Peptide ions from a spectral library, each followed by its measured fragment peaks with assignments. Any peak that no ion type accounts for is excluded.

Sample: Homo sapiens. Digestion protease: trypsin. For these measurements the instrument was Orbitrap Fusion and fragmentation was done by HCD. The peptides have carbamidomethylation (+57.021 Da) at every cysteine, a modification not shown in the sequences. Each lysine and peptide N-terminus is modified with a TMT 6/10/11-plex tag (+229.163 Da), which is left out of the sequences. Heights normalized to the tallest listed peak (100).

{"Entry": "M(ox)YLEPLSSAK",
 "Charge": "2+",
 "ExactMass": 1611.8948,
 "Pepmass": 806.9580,
 "mz_array": [230.170,376.276,377.206,447.313,476.271,534.346,589.356,621.378,653.352,718.398,774.956,782.397,831.515,960.557,1073.640,1236.705],
 "intensity_array": [11.8,5.6,3.2,2.7,3.6,3.3,4.7,4.9,3.1,15.0,100.0,6.0,26.5,6.1,3.7,5.1],
 "label": ["intact tag","y1","b1","y2","b2-64","y3","b3-64","y4","b3","b4-64","parent-64^2","b4","y6","y7","y8","y9"]}
Chance of being right: 0.99

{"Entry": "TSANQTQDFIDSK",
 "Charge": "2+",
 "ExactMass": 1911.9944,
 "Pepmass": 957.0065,
 "mz_array": [230.170,331.217,376.275,418.249,461.291,463.307,489.287,578.334,603.330,691.419,703.394,731.389,832.439,838.488,947.997,948.494,953.515,960.493,1075.519,1081.573,1182.622,1222.589,1310.677,1335.671,1424.725,1433.682,1450.701,1582.789],
 "intensity_array": [56.0,16.7,17.7,15.5,8.8,100.0,16.2,30.9,20.2,13.7,12.7,20.4,16.5,45.8,30.7,68.1,22.7,12.0,61.0,9.9,21.8,20.4,7.7,15.9,13.8,7.4,54.8,12.0],
 "label": ["intact tag","b1","y1","b2","a3","y2","b3","y3","b4","y4","a5","b5","b6","y5","parent-18^2","parent-17^2","y6","b7","b8","y7","y8","b9","y9","b10","y10","b11-17","b11","y12"]}
Chance of being right: 0.99

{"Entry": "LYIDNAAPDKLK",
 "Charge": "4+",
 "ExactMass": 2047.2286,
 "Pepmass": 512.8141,
 "mz_array": [230.077,230.170,343.254,353.571,376.275,423.812,481.326,489.359,506.318,529.852,565.372,600.890,619.402,734.429,848.472,919.510,990.544],
 "intensity_array": [5.5,8.3,3.8,5.8,10.2,13.7,8.0,3.0,18.1,100.0,12.5,3.8,15.4,28.2,29.0,7.8,2.5],
 "label": ["int(DN)","intact tag","b1","y5^3","y1","y3^2","y4^2","y2","b2","y5^2","y6^2","y7^2","b3","b4","b5","b6","b7"]}
Chance of being right: 0.99

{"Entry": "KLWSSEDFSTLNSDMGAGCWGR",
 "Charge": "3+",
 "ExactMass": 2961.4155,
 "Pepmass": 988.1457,
 "mz_array": [159.091,175.118,230.170,443.801,595.354,635.274,652.867,726.400,760.912,763.331,769.918,770.418,811.435,811.938,820.441,820.944,894.370,982.479,1009.399,1035.036,1035.540,1096.431,1210.473,1304.720,1323.556,1324.548,1424.606,1511.639,1512.639],
 "intensity_array": [8.1,8.6,25.2,8.0,17.1,9.5,100.0,21.3,13.6,28.7,27.6,35.6,33.3,43.5,13.1,17.6,47.7,14.5,15.2,9.0,13.0,31.7,37.9,18.5,13.0,15.8,12.6,11.9,12.0],
 "label": ["immonium W","y1","intact tag","b3^2","b6^2","y5","b7^2","b8^2","b9-18^2","y7","b9^2","b9^2 isotope","b10-18^2","b10-18^2 isotope","b10^2","b10^2 isotope","y8","parent-17^3","y9","b14^2","b14^2 isotope","y10","y11","b7","y12","y12 isotope","y13","y14","y14 isotope"]}
Chance of being right: 0.99